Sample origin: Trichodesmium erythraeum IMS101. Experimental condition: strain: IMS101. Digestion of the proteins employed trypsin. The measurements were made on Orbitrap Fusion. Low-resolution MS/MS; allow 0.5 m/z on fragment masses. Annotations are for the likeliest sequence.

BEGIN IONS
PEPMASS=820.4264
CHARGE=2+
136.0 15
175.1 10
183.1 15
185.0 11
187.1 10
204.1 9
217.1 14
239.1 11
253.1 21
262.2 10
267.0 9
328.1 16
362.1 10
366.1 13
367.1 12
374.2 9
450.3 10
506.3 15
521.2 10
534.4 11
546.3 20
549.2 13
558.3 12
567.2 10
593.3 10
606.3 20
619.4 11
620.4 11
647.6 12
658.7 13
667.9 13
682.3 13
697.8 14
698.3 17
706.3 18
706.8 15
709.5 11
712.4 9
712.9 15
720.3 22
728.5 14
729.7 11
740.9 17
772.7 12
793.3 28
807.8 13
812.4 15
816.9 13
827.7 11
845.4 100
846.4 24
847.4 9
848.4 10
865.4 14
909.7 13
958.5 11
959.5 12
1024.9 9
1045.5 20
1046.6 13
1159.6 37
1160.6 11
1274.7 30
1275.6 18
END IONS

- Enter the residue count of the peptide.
  A total of 14 residues.

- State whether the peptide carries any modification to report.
  Nope.

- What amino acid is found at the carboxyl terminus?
  The residue is arginine (R).

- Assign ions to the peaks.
  y1 (175.1); b3 (366.1); y4 (506.3); a5 (567.2); y5 (619.4); b6 (682.3); y12^2 (706.3); y7 (845.4); y7 isotope (846.4); y8 (958.5); y9 (1045.5); y9 isotope (1046.6); y10 (1159.6); y10 isotope (1160.6); y11 (1274.7); y11 isotope (1275.6)

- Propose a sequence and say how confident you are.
  VEHDNSLPEIAFIR - confident, 99%

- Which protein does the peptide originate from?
  Metal-dependent phosphohydrolase (Tery_0244, Q119U4), residues 273 to 286.

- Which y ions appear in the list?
  y1, y4, y5, y7, y8, y9, y10, y11 and y12.

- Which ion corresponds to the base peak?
  m/z 845.4 is labelled y7, which refers to the last 7 residues (PEIAFIR), charge 1+.

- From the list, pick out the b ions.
  b3 and b6.